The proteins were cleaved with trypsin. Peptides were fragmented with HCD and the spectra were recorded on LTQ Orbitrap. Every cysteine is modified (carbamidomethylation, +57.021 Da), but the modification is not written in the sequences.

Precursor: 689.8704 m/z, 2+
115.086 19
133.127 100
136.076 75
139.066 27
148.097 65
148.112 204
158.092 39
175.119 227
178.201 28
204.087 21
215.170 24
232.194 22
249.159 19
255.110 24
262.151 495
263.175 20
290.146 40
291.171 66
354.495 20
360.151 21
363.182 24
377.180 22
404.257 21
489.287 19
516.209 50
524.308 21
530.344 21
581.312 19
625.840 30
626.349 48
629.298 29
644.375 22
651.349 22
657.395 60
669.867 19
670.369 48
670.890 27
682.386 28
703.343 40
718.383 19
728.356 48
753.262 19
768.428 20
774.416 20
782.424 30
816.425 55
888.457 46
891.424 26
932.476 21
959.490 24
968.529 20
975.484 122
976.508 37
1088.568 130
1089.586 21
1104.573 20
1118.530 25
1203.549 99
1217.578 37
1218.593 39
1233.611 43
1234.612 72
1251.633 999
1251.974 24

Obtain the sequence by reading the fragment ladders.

The 2+ precursor ion, m/z 689.8704, has neutral mass 1377.726 Da.

Beginning at water plus a proton (19.018), read the y ions from the C-terminus:
y1 175.119: +156.101 = R
y2 262.151: +87.032 = S
y3 377.180: +115.029 = D
y(n) 774.416: +397.236 = a gap, left open
y(n) 888.457: +114.041 = N
y(n) 975.484: +87.027 = S
y(n) 1088.568: +113.084 = L/I
y(n) 1251.633: +163.065 = Y
Spacing between the final y ion and MH+: 127.10 = V with the terminal +28.03

b ions in order from the N-terminus, measured from a proton (1.007):
b(n) 291.171: +290.164 = a gap, left open
b(n) 404.257: +113.086 = L/I

Putting the steps together: (me2)-VYLSN[gap 397.236]DSR. This is not a full sequence. Read L as L or I.

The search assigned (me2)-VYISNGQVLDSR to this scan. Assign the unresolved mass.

- GQVL: calculated 397.233, observed 397.236
Whole peptide: calculated 1377.725 Da, measured 1377.726.

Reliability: 0.90
What each peak is: y11 (1251.63); y2 (262.15); y1 (175.12); y10 (1088.57); y9 (975.48); imm(Y) (136.08); y11-NH3 (1234.61); b2 (291.17); y8 (888.46); y11-H2O (1233.61); y1-NH3 (158.09); y3 (377.18); y3-NH3 (360.15); b3 (404.26); y7 (774.42); a2 (263.18)